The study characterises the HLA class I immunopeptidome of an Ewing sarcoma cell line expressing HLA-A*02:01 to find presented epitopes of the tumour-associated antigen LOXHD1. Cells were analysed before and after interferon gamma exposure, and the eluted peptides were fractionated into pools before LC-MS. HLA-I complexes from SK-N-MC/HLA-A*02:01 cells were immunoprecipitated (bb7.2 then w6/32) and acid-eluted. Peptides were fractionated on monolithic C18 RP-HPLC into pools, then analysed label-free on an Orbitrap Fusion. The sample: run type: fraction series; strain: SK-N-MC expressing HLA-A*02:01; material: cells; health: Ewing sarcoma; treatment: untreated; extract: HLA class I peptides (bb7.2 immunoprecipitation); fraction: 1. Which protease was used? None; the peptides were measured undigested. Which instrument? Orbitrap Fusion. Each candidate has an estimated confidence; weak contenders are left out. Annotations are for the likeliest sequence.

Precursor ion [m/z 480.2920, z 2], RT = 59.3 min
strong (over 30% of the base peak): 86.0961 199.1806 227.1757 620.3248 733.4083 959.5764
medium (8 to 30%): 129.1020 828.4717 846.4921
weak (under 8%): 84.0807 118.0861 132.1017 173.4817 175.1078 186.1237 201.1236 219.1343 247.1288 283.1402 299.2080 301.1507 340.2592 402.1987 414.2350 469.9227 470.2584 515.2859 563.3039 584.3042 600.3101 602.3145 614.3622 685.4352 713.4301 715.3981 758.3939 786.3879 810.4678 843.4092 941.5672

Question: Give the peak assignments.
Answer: 132.10: y1 +L | 219.13: y2 +S | 563.30: y5 +KDT | 620.32: y6 +G | 733.41: y7 +I | 846.49: y8 +L | 227.18: b2 +LL | 340.26: b3 +I | 201.12: y2-H2O | 602.31: y6-H2O | 715.40: y7-H2O | 810.47: b8-H2O | 199.18: a2 | 959.58: p | 186.12: internal GK | 299.21: internal IGK | 301.15: internal GKD | 402.20: internal GKDT | 414.24: internal IGKD | 84.08: K-NH3 immonium | 86.10: L/I immonium

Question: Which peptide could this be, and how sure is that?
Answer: LLIGKDTSL (0.95)

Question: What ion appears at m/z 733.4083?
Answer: m/z 733.4083 is labelled y7, which refers to the last 7 residues (IGKDTSL), charge 1+.